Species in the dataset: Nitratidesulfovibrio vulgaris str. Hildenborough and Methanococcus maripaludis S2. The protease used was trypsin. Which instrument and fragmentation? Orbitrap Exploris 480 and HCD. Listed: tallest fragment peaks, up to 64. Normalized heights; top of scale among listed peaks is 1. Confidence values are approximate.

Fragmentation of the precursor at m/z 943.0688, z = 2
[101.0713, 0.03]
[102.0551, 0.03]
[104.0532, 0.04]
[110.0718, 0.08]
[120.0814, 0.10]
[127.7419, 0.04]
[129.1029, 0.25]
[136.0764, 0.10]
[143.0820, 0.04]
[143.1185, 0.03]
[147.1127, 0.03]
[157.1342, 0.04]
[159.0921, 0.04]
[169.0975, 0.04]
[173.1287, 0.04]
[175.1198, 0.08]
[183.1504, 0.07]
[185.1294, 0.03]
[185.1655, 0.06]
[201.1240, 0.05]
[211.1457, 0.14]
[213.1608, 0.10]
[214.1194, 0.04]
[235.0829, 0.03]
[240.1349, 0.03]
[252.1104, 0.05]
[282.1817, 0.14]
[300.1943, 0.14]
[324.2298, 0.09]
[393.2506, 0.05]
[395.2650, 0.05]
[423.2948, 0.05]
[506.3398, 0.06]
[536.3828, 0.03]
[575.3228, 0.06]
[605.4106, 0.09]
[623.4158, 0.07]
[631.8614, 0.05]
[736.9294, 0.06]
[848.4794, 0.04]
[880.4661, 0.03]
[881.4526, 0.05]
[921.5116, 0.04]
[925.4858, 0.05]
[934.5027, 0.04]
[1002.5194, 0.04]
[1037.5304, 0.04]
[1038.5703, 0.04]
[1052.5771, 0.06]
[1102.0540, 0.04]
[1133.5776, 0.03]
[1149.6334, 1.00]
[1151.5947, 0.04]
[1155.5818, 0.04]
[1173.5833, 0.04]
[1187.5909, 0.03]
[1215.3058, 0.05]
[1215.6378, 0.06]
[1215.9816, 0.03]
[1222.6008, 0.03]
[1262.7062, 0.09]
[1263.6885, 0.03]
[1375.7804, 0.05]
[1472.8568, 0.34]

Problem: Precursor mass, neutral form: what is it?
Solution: 1884.123 Da, from (m/z − 1.00728) × 2.

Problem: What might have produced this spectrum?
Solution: VLSLPLLPGFSTTALISR
Posterior probability: 99%
Not ruled out: none close

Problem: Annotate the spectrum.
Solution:
| m/z | ion |
|---|---|
| 120.08 | Imm-F |
| 157.13 | internal AL-CO |
| 173.13 | internal LS-CO |
| 175.12 | y1 |
| 183.15 | internal LP-CO |
| 185.13 | internal AL |
| 185.17 | a2 |
| 201.12 | internal LS |
| 211.15 | internal LP |
| 213.16 | b2 |
| 282.18 | b3-H2O |
| 300.19 | b3 |
| 324.23 | internal LPL |
| 395.27 | b4-H2O |
| 575.32 | y11(2+) |
| 605.41 | b6-H2O |
| 623.42 | b6 |
| 631.86 | y12(2+) |
| 736.93 | y14(2+) |
| 848.48 | y8 |
| 1052.58 | y10 |
| 1149.63 | y11 |
| 1262.71 | y12 |
| 1472.86 | y14 |

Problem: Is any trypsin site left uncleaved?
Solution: Zero missed sites.

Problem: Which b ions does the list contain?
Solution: b2, b3 and b6.